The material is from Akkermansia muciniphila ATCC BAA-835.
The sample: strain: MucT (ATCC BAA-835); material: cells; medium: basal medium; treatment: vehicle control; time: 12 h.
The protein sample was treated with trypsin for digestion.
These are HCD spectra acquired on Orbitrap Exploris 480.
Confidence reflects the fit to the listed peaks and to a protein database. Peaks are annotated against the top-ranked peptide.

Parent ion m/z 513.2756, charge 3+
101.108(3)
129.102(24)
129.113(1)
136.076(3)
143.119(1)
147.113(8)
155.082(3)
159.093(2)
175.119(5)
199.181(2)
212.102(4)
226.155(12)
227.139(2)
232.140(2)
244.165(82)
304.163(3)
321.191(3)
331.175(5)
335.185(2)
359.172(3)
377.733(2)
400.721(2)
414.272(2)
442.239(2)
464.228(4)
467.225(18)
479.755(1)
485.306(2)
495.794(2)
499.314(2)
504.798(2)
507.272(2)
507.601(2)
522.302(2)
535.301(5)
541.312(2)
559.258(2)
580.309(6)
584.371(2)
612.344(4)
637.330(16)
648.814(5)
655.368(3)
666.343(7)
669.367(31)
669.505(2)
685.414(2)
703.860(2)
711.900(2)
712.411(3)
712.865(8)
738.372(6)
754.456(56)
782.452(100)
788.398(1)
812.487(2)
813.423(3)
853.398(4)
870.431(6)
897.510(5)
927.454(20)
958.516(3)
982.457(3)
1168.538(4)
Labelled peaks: y3 467.225, y5 637.330, y11^2 712.865, y6 738.372, y4 580.309, y1 175.119, y10^2 648.814, y9 1168.538, y7 853.398, b8 958.516, y2 304.163, K immonium 101.108, y8 982.457, Y immonium 136.076, b6^2 400.721, parent-H2O^3 507.272, W immonium 159.093, b5 685.414, parent-NH3^3 507.601, b7-H2O^2 442.239, y11-H2O^2 703.860, b8^2 479.755, R immonium 129.113
Leading candidate: LKKWEDTGLYER
How sure: strong
Lower-ranked matches: none
Molecular formula: C70H108N18O21
Theoretical neutral mass: 1536.7936 Da
Precursor mass error: +7.4 ppm
Bond coverage: 11 of 11
Taxon: Akkermansia muciniphila
Measured neutral mass: 1536.805 Da
Order not fixed by the main ion series: none
Another precursor seems to contribute: GRDLVAGLPK (2+, m/z 513.31): y1 147.113, y2 244.165, y4 414.272, y5 485.306, b5 541.312, b6 612.344, b7 669.367, b8 782.452, y8 812.487